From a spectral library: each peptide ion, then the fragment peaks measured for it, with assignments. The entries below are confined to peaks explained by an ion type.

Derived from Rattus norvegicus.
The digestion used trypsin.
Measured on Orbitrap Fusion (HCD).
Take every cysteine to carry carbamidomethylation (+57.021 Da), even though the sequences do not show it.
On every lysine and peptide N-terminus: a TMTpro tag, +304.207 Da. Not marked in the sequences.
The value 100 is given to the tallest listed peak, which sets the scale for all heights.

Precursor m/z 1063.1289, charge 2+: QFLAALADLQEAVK
[258.109, 6%] "internal QE"
[305.214, 28%] "whole tag"
[405.278, 13%] "a1"
[433.273, 76%] "b1"
[442.230, 8%] "internal LQEA"
[451.320, 100%] "y1"
[550.388, 42%] "y2"
[552.346, 23%] "a2"
[563.318, 5%] "b2-NH3"
[580.341, 54%] "b2"
[621.425, 31%] "y3"
[665.430, 11%] "a3"
[693.425, 53%] "b3"
[750.467, 18%] "y4"
[764.462, 53%] "b4"
[835.499, 46%] "b5"
[861.499, 6%] "y5-NH3"
[878.526, 9%] "y5"
[948.584, 30%] "b6"
[991.611, 14%] "y6"
[1019.620, 9%] "b7"
[1020.623, 11%] "b7 13C"
[1106.636, 7%] "y7"
[1107.638, 9%] "y7 13C"
[1134.646, 22%] "b8"
[1177.671, 6%] "y8"
[1375.799, 5%] "b10"
ID confidence: 99%

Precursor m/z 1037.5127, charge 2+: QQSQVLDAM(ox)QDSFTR
[175.119, 32%] "y1"
[259.140, 16%] "y2-NH3"
[276.166, 7%] "y2"
[305.214, 26%] "whole tag"
[405.278, 12%] "a1"
[423.235, 6%] "y3"
[433.273, 39%] "b1"
[510.267, 100%] "y4"
[533.336, 6%] "a2"
[561.331, 25%] "b2"
[625.295, 10%] "y5"
[648.364, 10%] "b3"
[748.426, 13%] "a4"
[753.353, 10%] "y6"
[776.423, 18%] "b4"
[836.388, 6%] "y7-CH4SO"
[875.490, 26%] "b5"
[907.426, 57%] "y8-CH4SO"
[971.425, 8%] "y8"
[1005.513, 10%] "parent-CH4SO^2"
[1022.455, 7%] "y9-CH4SO"
[1029.006, 7%] "parent-NH3^2"
[1103.601, 18%] "b7"
[1135.539, 11%] "y10-CH4SO"
ID confidence: 99%